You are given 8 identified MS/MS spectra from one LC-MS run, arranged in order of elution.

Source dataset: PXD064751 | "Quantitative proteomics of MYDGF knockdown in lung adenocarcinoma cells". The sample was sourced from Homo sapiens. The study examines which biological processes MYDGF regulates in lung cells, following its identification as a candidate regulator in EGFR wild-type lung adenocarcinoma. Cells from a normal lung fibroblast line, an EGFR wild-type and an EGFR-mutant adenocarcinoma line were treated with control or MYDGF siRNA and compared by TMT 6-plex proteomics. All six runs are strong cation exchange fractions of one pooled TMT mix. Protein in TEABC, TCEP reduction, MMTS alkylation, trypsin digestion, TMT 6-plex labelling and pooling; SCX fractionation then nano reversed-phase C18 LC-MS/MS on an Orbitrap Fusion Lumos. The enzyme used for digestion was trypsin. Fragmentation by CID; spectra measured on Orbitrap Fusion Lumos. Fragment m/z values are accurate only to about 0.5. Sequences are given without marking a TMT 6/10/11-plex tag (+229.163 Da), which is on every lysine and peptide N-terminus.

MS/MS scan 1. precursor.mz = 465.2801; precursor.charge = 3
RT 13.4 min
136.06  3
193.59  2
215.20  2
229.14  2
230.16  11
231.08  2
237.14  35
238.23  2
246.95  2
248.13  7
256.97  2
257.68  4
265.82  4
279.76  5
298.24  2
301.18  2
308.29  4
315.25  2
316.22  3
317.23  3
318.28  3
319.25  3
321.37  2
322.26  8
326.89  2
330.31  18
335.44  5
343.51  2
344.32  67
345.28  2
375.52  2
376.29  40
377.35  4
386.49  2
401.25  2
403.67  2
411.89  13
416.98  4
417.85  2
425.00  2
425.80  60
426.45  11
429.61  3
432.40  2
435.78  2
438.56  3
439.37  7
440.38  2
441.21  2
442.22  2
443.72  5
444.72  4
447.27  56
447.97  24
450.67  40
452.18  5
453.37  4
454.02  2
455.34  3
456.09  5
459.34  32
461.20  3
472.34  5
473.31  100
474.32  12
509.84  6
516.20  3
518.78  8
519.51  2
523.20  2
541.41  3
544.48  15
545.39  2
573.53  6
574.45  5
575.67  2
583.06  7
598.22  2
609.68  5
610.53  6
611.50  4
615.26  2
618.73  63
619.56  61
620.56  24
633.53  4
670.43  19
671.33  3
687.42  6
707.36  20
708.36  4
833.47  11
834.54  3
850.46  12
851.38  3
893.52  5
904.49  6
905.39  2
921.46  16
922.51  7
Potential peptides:
1. RATEYAPK, 0.99
Peak annotations:
376.29 y1
473.31 y2
237.14 y2++
544.48 y3
707.36 y4
687.42 b4
344.32 b4++
850.46 b5
425.80 b5++
921.46 b6
455.34 y2-H2O
833.47 b5-NH3
459.34 parent-H2O+++
136.06 immonium Y
377.35 y1 isotope
474.32 y2 isotope
545.39 y3 isotope
708.36 y4 isotope
834.54 b5-NH3 isotope
851.38 b5 isotope
922.51 b6 isotope

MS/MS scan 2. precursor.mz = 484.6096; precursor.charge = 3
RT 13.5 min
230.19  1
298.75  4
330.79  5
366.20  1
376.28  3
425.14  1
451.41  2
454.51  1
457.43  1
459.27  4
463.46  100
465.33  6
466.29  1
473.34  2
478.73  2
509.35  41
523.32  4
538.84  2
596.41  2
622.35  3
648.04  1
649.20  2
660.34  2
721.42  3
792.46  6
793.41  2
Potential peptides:
1. TYQVAHM(ox)K, 0.90
Peak annotations:
376.28 y1
523.32 y2
330.79 y3++
622.35 b3
721.42 b4
792.46 b5
465.33 b6++
478.73 parent-H2O+++
793.41 b5 isotope

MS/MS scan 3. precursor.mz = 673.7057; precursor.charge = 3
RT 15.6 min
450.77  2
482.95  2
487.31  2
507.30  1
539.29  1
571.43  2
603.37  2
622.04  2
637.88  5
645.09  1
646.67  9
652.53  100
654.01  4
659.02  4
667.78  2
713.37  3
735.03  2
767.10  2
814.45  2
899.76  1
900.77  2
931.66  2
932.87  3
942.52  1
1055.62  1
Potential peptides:
1. KM(ox)TEIQTPENTPR, 0.90
Peak annotations:
713.37 y6
814.45 y7
942.52 y8
1055.62 y9
482.95 b4++
654.01 b7++

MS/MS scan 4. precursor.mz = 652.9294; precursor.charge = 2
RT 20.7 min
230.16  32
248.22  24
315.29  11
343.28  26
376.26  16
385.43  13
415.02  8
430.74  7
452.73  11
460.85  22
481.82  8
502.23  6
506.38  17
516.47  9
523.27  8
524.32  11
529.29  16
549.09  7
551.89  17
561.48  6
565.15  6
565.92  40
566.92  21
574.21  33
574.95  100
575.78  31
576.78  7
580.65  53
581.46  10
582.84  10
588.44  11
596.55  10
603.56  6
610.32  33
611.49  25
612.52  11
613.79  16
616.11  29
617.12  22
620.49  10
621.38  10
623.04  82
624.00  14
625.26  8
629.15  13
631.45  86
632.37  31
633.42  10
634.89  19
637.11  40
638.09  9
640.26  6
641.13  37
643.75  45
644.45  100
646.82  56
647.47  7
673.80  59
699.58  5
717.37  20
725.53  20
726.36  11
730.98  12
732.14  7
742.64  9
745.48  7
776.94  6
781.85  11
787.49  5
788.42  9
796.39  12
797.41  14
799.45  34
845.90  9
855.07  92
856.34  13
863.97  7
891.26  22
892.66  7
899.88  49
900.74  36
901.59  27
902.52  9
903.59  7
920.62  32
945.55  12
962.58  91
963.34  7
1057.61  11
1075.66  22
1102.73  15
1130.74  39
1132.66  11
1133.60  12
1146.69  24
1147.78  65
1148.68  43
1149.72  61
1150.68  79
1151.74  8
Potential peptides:
1. LYGKPIR, 0.85
Peak annotations:
385.43 y3
742.64 y4
799.45 y5
962.58 y6
481.82 y6++
343.28 b1
506.38 b2
920.62 b4
1130.74 b6
565.92 b6++
725.53 y4-NH3
945.55 y6-NH3
315.29 a1
892.66 a4
643.75 parent-H2O++
726.36 y4-NH3 isotope

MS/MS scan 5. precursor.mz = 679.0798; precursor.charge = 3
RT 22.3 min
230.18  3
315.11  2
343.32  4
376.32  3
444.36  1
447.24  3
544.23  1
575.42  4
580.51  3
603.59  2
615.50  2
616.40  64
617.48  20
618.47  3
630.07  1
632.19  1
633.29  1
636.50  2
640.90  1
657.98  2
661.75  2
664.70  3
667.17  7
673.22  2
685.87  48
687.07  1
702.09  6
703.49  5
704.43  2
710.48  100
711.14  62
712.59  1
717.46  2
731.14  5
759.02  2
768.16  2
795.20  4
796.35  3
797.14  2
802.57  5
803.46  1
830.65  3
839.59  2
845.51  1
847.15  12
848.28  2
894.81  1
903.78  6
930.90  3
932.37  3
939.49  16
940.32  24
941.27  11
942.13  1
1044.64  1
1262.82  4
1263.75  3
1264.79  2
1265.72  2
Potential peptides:
1. ITGDPYKVQQAK, 0.99
Peak annotations:
376.32 y1
447.24 y2
575.42 y3
703.49 y4
802.57 y5
580.51 y6++
710.48 y8++
847.15 y11++
343.32 b1
616.40 b4
667.17 b8++
731.14 b9++
795.20 b10++
830.65 b11++
704.43 y4 isotope
803.46 y5 isotope

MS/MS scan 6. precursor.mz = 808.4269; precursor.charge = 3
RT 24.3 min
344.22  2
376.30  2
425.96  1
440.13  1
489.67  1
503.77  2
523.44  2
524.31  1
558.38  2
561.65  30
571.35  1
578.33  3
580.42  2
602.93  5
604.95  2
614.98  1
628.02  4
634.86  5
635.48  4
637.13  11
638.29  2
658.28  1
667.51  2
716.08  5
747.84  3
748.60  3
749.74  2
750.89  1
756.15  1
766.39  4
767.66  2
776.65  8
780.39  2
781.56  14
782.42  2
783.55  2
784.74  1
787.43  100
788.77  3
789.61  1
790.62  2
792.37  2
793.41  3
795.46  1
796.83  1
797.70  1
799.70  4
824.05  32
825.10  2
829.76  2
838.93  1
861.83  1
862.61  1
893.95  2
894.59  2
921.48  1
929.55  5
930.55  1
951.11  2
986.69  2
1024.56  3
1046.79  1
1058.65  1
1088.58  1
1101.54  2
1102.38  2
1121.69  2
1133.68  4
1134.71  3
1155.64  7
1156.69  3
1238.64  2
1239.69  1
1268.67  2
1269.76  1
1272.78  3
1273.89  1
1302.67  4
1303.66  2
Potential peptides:
1. KAGYQDM(ox)PEYENFK, 0.99
Peak annotations:
376.30 y1
766.39 y4
929.55 y5
1155.64 y7
578.33 y7++
1302.67 y8
1121.69 b6
561.65 b6++
1268.67 b7
634.86 b7++
747.84 b9++
951.11 b12++
1024.56 b13++
930.55 y5 isotope
1156.69 y7 isotope
1269.76 b7 isotope
1303.66 y8 isotope

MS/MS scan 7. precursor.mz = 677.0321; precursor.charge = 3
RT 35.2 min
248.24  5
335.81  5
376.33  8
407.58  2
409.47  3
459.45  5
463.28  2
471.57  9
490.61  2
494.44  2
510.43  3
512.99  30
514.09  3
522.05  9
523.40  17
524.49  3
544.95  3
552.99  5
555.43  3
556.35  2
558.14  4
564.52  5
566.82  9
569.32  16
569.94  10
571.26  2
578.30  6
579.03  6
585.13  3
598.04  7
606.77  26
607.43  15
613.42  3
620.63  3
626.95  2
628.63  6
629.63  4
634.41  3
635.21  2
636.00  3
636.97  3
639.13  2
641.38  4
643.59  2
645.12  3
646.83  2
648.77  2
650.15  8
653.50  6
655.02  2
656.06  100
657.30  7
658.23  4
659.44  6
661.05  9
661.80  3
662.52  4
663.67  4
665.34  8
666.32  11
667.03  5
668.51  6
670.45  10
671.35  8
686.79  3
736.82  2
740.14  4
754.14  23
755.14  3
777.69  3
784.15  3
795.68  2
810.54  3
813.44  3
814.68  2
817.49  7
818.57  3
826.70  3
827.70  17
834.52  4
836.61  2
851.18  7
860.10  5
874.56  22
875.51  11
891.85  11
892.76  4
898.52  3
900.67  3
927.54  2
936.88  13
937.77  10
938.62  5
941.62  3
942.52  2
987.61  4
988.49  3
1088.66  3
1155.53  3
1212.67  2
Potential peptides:
1. HGFNQQTLGFFM(ox)K, 0.99
Peak annotations:
376.33 y1
523.40 y2
670.45 y3
817.49 y4
874.56 y5
987.61 y6
1088.66 y7
544.95 y7++
813.44 b5
941.62 b6
471.57 b6++
522.05 b7++
1212.67 b9
606.77 b9++
754.14 b11++
827.70 b12++
512.99 b7-H2O++
569.32 b8-H2O++
524.49 y2 isotope
818.57 y4 isotope
875.51 y5 isotope
988.49 y6 isotope

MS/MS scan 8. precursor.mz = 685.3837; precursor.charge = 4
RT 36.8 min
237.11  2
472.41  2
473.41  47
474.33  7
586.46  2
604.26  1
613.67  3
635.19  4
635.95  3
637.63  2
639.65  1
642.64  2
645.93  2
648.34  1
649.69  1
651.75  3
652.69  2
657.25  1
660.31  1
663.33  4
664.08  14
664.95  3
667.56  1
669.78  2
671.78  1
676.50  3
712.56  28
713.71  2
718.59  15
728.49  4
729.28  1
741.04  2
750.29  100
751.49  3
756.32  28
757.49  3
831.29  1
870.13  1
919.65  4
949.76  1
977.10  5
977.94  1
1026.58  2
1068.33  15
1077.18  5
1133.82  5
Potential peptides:
1. FSM(ox)PGFKGEGPEVDVTLPK, 0.99
Peak annotations:
473.41 y2
664.08 b8++
728.49 b9++
919.65 b13++
977.10 b14++
1026.58 b15++
1077.18 b16++
1133.82 b17++
1068.33 b16-H2O++
474.33 y2 isotope